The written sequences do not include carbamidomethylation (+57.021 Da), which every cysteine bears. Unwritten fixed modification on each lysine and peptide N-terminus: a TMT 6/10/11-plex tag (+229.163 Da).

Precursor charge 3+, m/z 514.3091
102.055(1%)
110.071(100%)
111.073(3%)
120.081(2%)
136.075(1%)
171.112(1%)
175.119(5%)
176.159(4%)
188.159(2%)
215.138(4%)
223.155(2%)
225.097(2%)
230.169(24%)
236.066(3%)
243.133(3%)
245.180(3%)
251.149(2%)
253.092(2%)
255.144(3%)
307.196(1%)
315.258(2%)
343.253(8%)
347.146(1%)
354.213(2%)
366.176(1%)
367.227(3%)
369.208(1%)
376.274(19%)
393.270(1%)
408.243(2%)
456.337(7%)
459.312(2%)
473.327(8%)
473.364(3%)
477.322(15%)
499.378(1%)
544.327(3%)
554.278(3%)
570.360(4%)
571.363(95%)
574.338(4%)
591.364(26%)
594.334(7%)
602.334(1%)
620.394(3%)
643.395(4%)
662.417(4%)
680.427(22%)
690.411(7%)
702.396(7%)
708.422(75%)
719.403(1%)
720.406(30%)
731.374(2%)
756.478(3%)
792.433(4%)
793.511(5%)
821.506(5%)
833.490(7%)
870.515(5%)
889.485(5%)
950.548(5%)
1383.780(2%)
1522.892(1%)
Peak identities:
mz,ion
376.274,y1
477.322,y2
591.364,y3
720.406,y4
833.490,y5
343.253,b1
456.337,b2
571.363,b3
708.422,b4
821.506,b5
950.548,b6
459.312,y2-18
574.338,y3-17
702.396,y4-18
408.243,y5-18^2
690.411,b4-18
315.258,a1
680.427,a4
793.511,a5
215.138,int(LE-28)
223.155,int(HL-28)
225.097,int(DH-28)
243.133,int(LE)
251.149,int(HL)
253.092,int(DH)
366.176,int(IDH)
102.055,imm E
110.071,imm H
230.169,whole tag
111.073,imm H M+1
Sequence: LIDHLENTK
Confidence: 99%
PTMs: only the fixed ones | Formula: C63[13C]8H119N15[15N]2O20 | Precursor mass error: +1.8 ppm | Organism: Nematostella vectensis | Measured neutral mass: 1539.905 Da | Residues whose order the peaks leave open: none

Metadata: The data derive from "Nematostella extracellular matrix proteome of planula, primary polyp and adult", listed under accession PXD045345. Source organism: Nematostella vectensis. The sample: material: decellularized mesoglea (extracellular matrix). Enzymatic digestion was performed using trypsin. Acquisition was done on Q Exactive.